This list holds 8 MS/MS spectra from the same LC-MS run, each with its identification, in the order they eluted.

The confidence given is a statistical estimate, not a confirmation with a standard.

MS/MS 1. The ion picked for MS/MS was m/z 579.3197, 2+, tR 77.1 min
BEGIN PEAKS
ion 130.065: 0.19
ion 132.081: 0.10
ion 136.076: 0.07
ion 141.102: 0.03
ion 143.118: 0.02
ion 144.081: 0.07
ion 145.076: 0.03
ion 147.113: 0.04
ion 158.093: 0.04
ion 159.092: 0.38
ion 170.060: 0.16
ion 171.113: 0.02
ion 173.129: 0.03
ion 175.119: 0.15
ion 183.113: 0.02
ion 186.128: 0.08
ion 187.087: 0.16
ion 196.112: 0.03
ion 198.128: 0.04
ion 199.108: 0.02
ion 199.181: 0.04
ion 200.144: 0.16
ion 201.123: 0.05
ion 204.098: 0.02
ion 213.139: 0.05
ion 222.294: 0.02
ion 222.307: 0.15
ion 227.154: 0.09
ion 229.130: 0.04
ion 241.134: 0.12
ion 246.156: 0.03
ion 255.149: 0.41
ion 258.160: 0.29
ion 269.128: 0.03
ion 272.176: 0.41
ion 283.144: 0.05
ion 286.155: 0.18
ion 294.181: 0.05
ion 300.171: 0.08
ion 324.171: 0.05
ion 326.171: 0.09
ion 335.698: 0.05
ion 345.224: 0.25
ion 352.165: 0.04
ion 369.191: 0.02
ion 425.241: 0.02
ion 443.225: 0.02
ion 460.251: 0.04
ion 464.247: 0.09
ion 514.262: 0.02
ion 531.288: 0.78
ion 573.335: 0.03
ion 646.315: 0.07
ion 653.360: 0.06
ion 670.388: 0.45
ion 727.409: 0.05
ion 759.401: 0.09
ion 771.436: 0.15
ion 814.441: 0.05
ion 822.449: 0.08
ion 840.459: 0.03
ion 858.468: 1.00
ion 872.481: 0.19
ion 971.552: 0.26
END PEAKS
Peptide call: WLSTPLDVAR
Certainty: very high, 99%
Modified residues: none
Chemical formula: C53H84N14O15
Fragment matches:
BEGIN PEAKS
ion 130.065: 0.19 (none)
ion 132.081: 0.10 (none)
ion 136.076: 0.07 (none)
ion 141.102: 0.03 (none)
ion 143.118: 0.02 (int VA-CO)
ion 144.081: 0.07 (none)
ion 145.076: 0.03 (none)
ion 147.113: 0.04 (none)
ion 158.093: 0.04 (y1-NH3)
ion 159.092: 0.38 (imm W)
ion 170.060: 0.16 (none)
ion 171.113: 0.02 (int VA)
ion 173.129: 0.03 (int LS-CO)
ion 175.119: 0.15 (y1)
ion 183.113: 0.02 (int LS-H2O)
ion 186.128: 0.08 (none)
ion 187.087: 0.16 (none)
ion 196.112: 0.03 (none)
ion 198.128: 0.04 (none)
ion 199.108: 0.02 (int TP)
ion 199.181: 0.04 (none)
ion 200.144: 0.16 (none)
ion 201.123: 0.05 (int LS)
ion 204.098: 0.02 (none)
ion 213.139: 0.05 (none)
ion 222.294: 0.02 (none)
ion 222.307: 0.15 (none)
ion 227.154: 0.09 (none)
ion 229.130: 0.04 (y2-NH3)
ion 241.134: 0.12 (none)
ion 246.156: 0.03 (y2)
ion 255.149: 0.41 (none)
ion 258.160: 0.29 (none)
ion 269.128: 0.03 (none)
ion 272.176: 0.41 (a2)
ion 283.144: 0.05 (none)
ion 286.155: 0.18 (none)
ion 294.181: 0.05 (none)
ion 300.171: 0.08 (b2)
ion 324.171: 0.05 (none)
ion 326.171: 0.09 (int PLD)
ion 335.698: 0.05 (y6++)
ion 345.224: 0.25 (y3)
ion 352.165: 0.04 (none)
ion 369.191: 0.02 (b3-H2O)
ion 425.241: 0.02 (int PLDV)
ion 443.225: 0.02 (y4-NH3)
ion 460.251: 0.04 (y4)
ion 464.247: 0.09 (none)
ion 514.262: 0.02 (none)
ion 531.288: 0.78 (none)
ion 573.335: 0.03 (y5)
ion 646.315: 0.07 (none)
ion 653.360: 0.06 (y6-NH3)
ion 670.388: 0.45 (y6)
ion 727.409: 0.05 (none)
ion 759.401: 0.09 (none)
ion 771.436: 0.15 (y7)
ion 814.441: 0.05 (none)
ion 822.449: 0.08 (none)
ion 840.459: 0.03 (y8-H2O)
ion 858.468: 1.00 (y8)
ion 872.481: 0.19 (none)
ion 971.552: 0.26 (y9)
END PEAKS

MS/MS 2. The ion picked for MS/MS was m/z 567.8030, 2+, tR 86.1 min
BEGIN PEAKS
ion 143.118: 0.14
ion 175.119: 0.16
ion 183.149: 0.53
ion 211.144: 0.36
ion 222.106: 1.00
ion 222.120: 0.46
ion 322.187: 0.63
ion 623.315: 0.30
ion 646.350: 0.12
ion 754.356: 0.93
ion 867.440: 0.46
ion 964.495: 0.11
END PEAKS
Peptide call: GLPLMVSDFR
Certainty: very high, 99%
Modified residues: none
Chemical formula: C51H83N13O14S
Fragment matches:
BEGIN PEAKS
ion 143.118: 0.14 (a2)
ion 175.119: 0.16 (y1)
ion 183.149: 0.53 (int LP-CO)
ion 211.144: 0.36 (int LP)
ion 222.106: 1.00 (none)
ion 222.120: 0.46 (none)
ion 322.187: 0.63 (y2)
ion 623.315: 0.30 (y5)
ion 646.350: 0.12 (none)
ion 754.356: 0.93 (y6)
ion 867.440: 0.46 (y7)
ion 964.495: 0.11 (y8)
END PEAKS

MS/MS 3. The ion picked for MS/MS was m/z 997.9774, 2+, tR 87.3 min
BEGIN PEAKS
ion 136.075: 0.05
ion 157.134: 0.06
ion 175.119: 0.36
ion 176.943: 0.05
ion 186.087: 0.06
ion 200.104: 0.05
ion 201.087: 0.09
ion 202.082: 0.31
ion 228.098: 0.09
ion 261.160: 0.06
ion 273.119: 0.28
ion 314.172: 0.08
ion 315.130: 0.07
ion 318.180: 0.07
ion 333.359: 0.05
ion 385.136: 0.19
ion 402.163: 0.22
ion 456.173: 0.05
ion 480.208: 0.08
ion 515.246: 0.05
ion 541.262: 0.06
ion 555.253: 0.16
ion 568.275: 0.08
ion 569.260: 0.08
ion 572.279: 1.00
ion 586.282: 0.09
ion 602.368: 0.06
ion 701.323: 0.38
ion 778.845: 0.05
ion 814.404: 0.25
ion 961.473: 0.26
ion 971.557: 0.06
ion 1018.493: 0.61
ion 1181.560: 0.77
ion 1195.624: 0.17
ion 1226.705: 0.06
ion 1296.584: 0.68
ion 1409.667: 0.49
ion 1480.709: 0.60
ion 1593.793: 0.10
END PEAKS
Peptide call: SNAELALDYGFIEPNADR
Certainty: very high, 99%
Modified residues: none
Chemical formula: C87H131N23O31
Fragment matches:
BEGIN PEAKS
ion 136.075: 0.05 (imm Y)
ion 157.134: 0.06 (none)
ion 175.119: 0.36 (y1)
ion 176.943: 0.05 (none)
ion 186.087: 0.06 (int NA)
ion 200.104: 0.05 (none)
ion 201.087: 0.09 (int AE)
ion 202.082: 0.31 (b2)
ion 228.098: 0.09 (none)
ion 261.160: 0.06 (int FI)
ion 273.119: 0.28 (b3)
ion 314.172: 0.08 (int AEL)
ion 315.130: 0.07 (int NAE)
ion 318.180: 0.07 (int GFI)
ion 333.359: 0.05 (none)
ion 385.136: 0.19 (b4-NH3)
ion 402.163: 0.22 (b4)
ion 456.173: 0.05 (none)
ion 480.208: 0.08 (none)
ion 515.246: 0.05 (b5)
ion 541.262: 0.06 (none)
ion 555.253: 0.16 (y5-NH3)
ion 568.275: 0.08 (b6-H2O)
ion 569.260: 0.08 (b6-NH3)
ion 572.279: 1.00 (y5)
ion 586.282: 0.09 (b6)
ion 602.368: 0.06 (none)
ion 701.323: 0.38 (y6)
ion 778.845: 0.05 (none)
ion 814.404: 0.25 (none)
ion 961.473: 0.26 (y8)
ion 971.557: 0.06 (none)
ion 1018.493: 0.61 (y9)
ion 1181.560: 0.77 (none)
ion 1195.624: 0.17 (none)
ion 1226.705: 0.06 (none)
ion 1296.584: 0.68 (y11)
ion 1409.667: 0.49 (y12)
ion 1480.709: 0.60 (y13)
ion 1593.793: 0.10 (y14)
END PEAKS

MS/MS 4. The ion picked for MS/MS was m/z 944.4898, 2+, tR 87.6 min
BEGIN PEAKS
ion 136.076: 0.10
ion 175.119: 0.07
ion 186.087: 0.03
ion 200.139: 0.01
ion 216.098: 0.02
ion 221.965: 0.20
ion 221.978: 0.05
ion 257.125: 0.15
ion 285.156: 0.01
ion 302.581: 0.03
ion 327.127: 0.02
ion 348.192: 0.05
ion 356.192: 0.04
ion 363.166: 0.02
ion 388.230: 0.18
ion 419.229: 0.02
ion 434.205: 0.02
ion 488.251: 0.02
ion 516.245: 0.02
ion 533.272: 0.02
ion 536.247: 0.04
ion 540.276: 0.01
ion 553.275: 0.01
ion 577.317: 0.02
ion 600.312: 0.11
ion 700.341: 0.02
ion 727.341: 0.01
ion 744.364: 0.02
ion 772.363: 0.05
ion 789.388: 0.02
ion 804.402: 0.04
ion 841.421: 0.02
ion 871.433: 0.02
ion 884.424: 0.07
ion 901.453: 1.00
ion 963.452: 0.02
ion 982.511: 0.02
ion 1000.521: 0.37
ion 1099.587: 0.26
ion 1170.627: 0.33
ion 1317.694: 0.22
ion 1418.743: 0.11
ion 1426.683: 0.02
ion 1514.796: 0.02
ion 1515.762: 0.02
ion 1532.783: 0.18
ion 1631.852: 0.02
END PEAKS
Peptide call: AGQVNTFAVVPGFPDNVR
Certainty: very high, 99%
Modified residues: none
Chemical formula: C85H130N24O25
Fragment matches:
BEGIN PEAKS
ion 136.076: 0.10 (none)
ion 175.119: 0.07 (y1)
ion 186.087: 0.03 (int GQ)
ion 200.139: 0.01 (none)
ion 216.098: 0.02 (int NT)
ion 221.965: 0.20 (none)
ion 221.978: 0.05 (none)
ion 257.125: 0.15 (b3)
ion 285.156: 0.01 (int GQV)
ion 302.581: 0.03 (none)
ion 327.127: 0.02 (int PDN)
ion 348.192: 0.05 (none)
ion 356.192: 0.04 (b4)
ion 363.166: 0.02 (int NTF)
ion 388.230: 0.18 (y3)
ion 419.229: 0.02 (int TFAV)
ion 434.205: 0.02 (int NTFA)
ion 488.251: 0.02 (none)
ion 516.245: 0.02 (none)
ion 533.272: 0.02 (none)
ion 536.247: 0.04 (none)
ion 540.276: 0.01 (none)
ion 553.275: 0.01 (b6-H2O)
ion 577.317: 0.02 (none)
ion 600.312: 0.11 (y5)
ion 700.341: 0.02 (b7-H2O)
ion 727.341: 0.01 (none)
ion 744.364: 0.02 (none)
ion 772.363: 0.05 (b8-NH3)
ion 789.388: 0.02 (b8)
ion 804.402: 0.04 (y7)
ion 841.421: 0.02 (none)
ion 871.433: 0.02 (b9-NH3)
ion 884.424: 0.07 (y8-NH3)
ion 901.453: 1.00 (y8)
ion 963.452: 0.02 (none)
ion 982.511: 0.02 (y9-H2O)
ion 1000.521: 0.37 (y9)
ion 1099.587: 0.26 (y10)
ion 1170.627: 0.33 (y11)
ion 1317.694: 0.22 (y12)
ion 1418.743: 0.11 (y13)
ion 1426.683: 0.02 (none)
ion 1514.796: 0.02 (none)
ion 1515.762: 0.02 (y14-NH3)
ion 1532.783: 0.18 (y14)
ion 1631.852: 0.02 (y15)
END PEAKS

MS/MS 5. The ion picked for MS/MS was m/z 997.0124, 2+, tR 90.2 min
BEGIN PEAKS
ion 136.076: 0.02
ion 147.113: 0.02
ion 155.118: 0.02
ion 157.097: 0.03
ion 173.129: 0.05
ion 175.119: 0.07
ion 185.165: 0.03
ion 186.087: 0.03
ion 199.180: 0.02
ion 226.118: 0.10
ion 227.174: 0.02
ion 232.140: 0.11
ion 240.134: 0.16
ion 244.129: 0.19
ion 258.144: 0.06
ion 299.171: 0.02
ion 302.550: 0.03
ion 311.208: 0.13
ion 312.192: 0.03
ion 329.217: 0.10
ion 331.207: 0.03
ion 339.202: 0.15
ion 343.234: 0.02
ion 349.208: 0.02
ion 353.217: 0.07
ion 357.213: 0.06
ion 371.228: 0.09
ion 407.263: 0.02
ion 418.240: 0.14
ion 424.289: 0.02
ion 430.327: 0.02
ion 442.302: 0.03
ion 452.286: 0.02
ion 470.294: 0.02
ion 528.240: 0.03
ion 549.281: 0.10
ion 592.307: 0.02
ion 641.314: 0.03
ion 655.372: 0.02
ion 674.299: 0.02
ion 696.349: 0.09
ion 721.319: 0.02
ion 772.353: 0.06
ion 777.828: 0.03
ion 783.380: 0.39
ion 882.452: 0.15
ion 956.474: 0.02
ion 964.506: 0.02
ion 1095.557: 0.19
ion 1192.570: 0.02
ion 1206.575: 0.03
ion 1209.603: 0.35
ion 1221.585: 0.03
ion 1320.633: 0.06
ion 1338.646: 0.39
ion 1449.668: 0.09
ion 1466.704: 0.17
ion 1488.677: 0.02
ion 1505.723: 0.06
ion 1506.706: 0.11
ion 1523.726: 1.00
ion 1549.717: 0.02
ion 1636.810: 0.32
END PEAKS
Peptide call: VGSILGQENVNVSFMSVGR
Certainty: very high, 99%
Modified residues: none
Chemical formula: C85H141N25O28S
Fragment matches:
BEGIN PEAKS
ion 136.076: 0.02 (none)
ion 147.113: 0.02 (none)
ion 155.118: 0.02 (none)
ion 157.097: 0.03 (b2)
ion 173.129: 0.05 (none)
ion 175.119: 0.07 (y1)
ion 185.165: 0.03 (none)
ion 186.087: 0.03 (int GQ)
ion 199.180: 0.02 (int IL-CO)
ion 226.118: 0.10 (b3-H2O)
ion 227.174: 0.02 (int IL)
ion 232.140: 0.11 (y2)
ion 240.134: 0.16 (int GSI-H2O)
ion 244.129: 0.19 (b3)
ion 258.144: 0.06 (int GSI)
ion 299.171: 0.02 (int LGQ)
ion 302.550: 0.03 (none)
ion 311.208: 0.13 (none)
ion 312.192: 0.03 (none)
ion 329.217: 0.10 (a4)
ion 331.207: 0.03 (y3)
ion 339.202: 0.15 (b4-H2O)
ion 343.234: 0.02 (none)
ion 349.208: 0.02 (none)
ion 353.217: 0.07 (none)
ion 357.213: 0.06 (b4)
ion 371.228: 0.09 (int GSIL)
ion 407.263: 0.02 (none)
ion 418.240: 0.14 (y4)
ion 424.289: 0.02 (none)
ion 430.327: 0.02 (none)
ion 442.302: 0.03 (a5)
ion 452.286: 0.02 (b5-H2O)
ion 470.294: 0.02 (b5)
ion 528.240: 0.03 (none)
ion 549.281: 0.10 (y5)
ion 592.307: 0.02 (none)
ion 641.314: 0.03 (none)
ion 655.372: 0.02 (b7)
ion 674.299: 0.02 (none)
ion 696.349: 0.09 (y6)
ion 721.319: 0.02 (none)
ion 772.353: 0.06 (none)
ion 777.828: 0.03 (none)
ion 783.380: 0.39 (y7)
ion 882.452: 0.15 (y8)
ion 956.474: 0.02 (none)
ion 964.506: 0.02 (none)
ion 1095.557: 0.19 (y10)
ion 1192.570: 0.02 (y11-NH3)
ion 1206.575: 0.03 (none)
ion 1209.603: 0.35 (y11)
ion 1221.585: 0.03 (none)
ion 1320.633: 0.06 (y12-H2O)
ion 1338.646: 0.39 (y12)
ion 1449.668: 0.09 (y13-NH3)
ion 1466.704: 0.17 (y13)
ion 1488.677: 0.02 (none)
ion 1505.723: 0.06 (y14-H2O)
ion 1506.706: 0.11 (y14-NH3)
ion 1523.726: 1.00 (y14)
ion 1549.717: 0.02 (none)
ion 1636.810: 0.32 (y15)
END PEAKS

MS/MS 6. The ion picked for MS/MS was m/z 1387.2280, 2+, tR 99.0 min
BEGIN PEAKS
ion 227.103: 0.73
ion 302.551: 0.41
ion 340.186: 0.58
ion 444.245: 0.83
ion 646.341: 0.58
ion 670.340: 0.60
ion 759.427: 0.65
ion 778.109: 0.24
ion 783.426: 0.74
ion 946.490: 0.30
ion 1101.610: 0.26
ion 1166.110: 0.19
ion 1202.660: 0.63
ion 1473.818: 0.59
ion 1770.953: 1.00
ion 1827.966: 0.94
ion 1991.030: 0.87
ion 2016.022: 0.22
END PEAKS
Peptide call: SKLDPEIYGPAESAITTQIIEQEIK
Certainty: high, 90%
Modified residues: none
Chemical formula: C123H201N29O43
Fragment matches:
BEGIN PEAKS
ion 227.103: 0.73 (int PE)
ion 302.551: 0.41 (none)
ion 340.186: 0.58 (int PEI)
ion 444.245: 0.83 (b4)
ion 646.341: 0.58 (y5)
ion 670.340: 0.60 (b6)
ion 759.427: 0.65 (y6)
ion 778.109: 0.24 (none)
ion 783.426: 0.74 (b7)
ion 946.490: 0.30 (b8)
ion 1101.610: 0.26 (y9)
ion 1166.110: 0.19 (none)
ion 1202.660: 0.63 (y10)
ion 1473.818: 0.59 (y13)
ion 1770.953: 1.00 (y16)
ion 1827.966: 0.94 (y17)
ion 1991.030: 0.87 (y18)
ion 2016.022: 0.22 (none)
END PEAKS

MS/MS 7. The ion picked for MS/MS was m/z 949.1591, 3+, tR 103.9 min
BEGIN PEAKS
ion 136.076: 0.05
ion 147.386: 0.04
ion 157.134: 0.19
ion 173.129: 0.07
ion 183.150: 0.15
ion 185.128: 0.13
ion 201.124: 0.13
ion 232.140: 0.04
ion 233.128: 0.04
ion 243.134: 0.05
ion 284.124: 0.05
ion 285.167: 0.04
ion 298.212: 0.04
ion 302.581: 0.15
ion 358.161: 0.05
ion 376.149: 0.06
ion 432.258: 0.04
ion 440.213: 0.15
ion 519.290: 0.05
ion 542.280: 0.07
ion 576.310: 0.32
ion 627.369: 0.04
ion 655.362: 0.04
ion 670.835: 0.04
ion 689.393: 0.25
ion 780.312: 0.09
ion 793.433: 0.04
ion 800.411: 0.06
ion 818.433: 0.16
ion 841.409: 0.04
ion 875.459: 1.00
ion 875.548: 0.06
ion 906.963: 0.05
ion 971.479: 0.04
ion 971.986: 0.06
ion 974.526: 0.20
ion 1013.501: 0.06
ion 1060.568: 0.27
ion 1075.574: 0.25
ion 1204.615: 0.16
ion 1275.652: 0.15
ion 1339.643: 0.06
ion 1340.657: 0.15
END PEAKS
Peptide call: AILEDIKNYPLNDAAETVGEIGSSIGR
Certainty: very high, 99%
Modified residues: none
Chemical formula: C123H201N33O44
Fragment matches:
BEGIN PEAKS
ion 136.076: 0.05 (imm Y)
ion 147.386: 0.04 (none)
ion 157.134: 0.19 (a2)
ion 173.129: 0.07 (int TV-CO)
ion 183.150: 0.15 (none)
ion 185.128: 0.13 (b2)
ion 201.124: 0.13 (int TV)
ion 232.140: 0.04 (y2)
ion 233.128: 0.04 (none)
ion 243.134: 0.05 (int LE)
ion 284.124: 0.05 (none)
ion 285.167: 0.04 (none)
ion 298.212: 0.04 (b3)
ion 302.581: 0.15 (none)
ion 358.161: 0.05 (int LED)
ion 376.149: 0.06 (none)
ion 432.258: 0.04 (y4)
ion 440.213: 0.15 (int PLND)
ion 519.290: 0.05 (y5)
ion 542.280: 0.07 (b5)
ion 576.310: 0.32 (y6)
ion 627.369: 0.04 (a6)
ion 655.362: 0.04 (b6)
ion 670.835: 0.04 (none)
ion 689.393: 0.25 (y7)
ion 780.312: 0.09 (none)
ion 793.433: 0.04 (none)
ion 800.411: 0.06 (none)
ion 818.433: 0.16 (y8)
ion 841.409: 0.04 (none)
ion 875.459: 1.00 (y9)
ion 875.548: 0.06 (none)
ion 906.963: 0.05 (none)
ion 971.479: 0.04 (none)
ion 971.986: 0.06 (none)
ion 974.526: 0.20 (y10)
ion 1013.501: 0.06 (none)
ion 1060.568: 0.27 (b9)
ion 1075.574: 0.25 (y11)
ion 1204.615: 0.16 (y12)
ion 1275.652: 0.15 (y13)
ion 1339.643: 0.06 (none)
ion 1340.657: 0.15 (none)
END PEAKS

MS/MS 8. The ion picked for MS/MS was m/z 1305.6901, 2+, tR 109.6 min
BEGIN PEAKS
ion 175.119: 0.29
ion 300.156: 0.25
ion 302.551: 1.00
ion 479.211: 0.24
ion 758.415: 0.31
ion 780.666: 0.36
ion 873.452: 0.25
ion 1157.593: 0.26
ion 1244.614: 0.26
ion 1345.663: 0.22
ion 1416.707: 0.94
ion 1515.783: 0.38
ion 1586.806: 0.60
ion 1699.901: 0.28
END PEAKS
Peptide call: AIDIAANEILAVATSGQVDQVQLDR
Certainty: high, 90%
Modified residues: none
Chemical formula: C111H188N32O40
Fragment matches:
BEGIN PEAKS
ion 175.119: 0.29 (y1)
ion 300.156: 0.25 (b3)
ion 302.551: 1.00 (none)
ion 479.211: 0.24 (none)
ion 758.415: 0.31 (y6)
ion 780.666: 0.36 (none)
ion 873.452: 0.25 (y7)
ion 1157.593: 0.26 (y10)
ion 1244.614: 0.26 (y11)
ion 1345.663: 0.22 (y12)
ion 1416.707: 0.94 (y13)
ion 1515.783: 0.38 (y14)
ion 1586.806: 0.60 (y15)
ion 1699.901: 0.28 (y16)
END PEAKS

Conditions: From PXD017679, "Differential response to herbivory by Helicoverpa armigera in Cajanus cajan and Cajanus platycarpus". This sample is of Cajanus cajan origin. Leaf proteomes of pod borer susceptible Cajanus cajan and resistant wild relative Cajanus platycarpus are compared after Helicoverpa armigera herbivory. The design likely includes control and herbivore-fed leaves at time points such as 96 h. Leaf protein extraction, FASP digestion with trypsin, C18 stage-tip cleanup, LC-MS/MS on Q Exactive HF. Conditions of this sample: material: leaf. The proteins had been digested by trypsin. Measured on Q Exactive HF.